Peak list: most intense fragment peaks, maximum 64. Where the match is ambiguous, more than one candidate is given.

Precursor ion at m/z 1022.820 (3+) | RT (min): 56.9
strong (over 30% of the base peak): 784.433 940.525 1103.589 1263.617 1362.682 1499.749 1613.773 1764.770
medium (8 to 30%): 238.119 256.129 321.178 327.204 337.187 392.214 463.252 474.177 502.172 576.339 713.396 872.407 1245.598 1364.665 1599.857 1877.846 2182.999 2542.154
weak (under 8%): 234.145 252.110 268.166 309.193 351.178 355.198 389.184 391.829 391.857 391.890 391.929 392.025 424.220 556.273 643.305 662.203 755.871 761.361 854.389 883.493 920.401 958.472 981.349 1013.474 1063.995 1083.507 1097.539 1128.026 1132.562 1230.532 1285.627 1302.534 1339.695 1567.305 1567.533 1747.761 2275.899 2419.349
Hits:
1) GIPASVSNSAGTFIC[+47.9847]NHVC[+57.0215]YGVAHLAASSK: 80%
Measured neutral mass: 3065.438 Da
Marked peaks: 234.145 (y2); 238.119 (int. PAS-H2O); 252.110 (int. NH); 256.129 (int. PAS); 268.166 (b3); 321.178 (y3); 351.178 (int. NHV); 355.198 (int. PASV); 392.214 (y4); 463.252 (y5); 502.172 (int. C[+47.9847]NHV); 556.273 (int. PASVSN); 576.339 (y6); 713.396 (y7); 784.433 (y8); 883.493 (y9); 940.525 (y10); 1083.507 (y20-NH3(2+)); 1103.589 (y11); 1245.598 (y12-H2O); 1263.617 (y12); 1285.627 (b14-NH3); 1362.682 (y13); 1499.749 (y14); 1613.773 (y15); 1747.761 (y16-NH3); 1764.770 (y16); 1877.846 (y17); 2182.999 (y20); 2542.154 (y24)

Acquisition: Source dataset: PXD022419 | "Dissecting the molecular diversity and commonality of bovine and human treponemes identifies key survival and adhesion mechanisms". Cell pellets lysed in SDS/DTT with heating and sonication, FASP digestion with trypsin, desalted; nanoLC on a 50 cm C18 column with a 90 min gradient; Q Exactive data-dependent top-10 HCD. For digestion, trypsin was used. Source instrument: Q Exactive.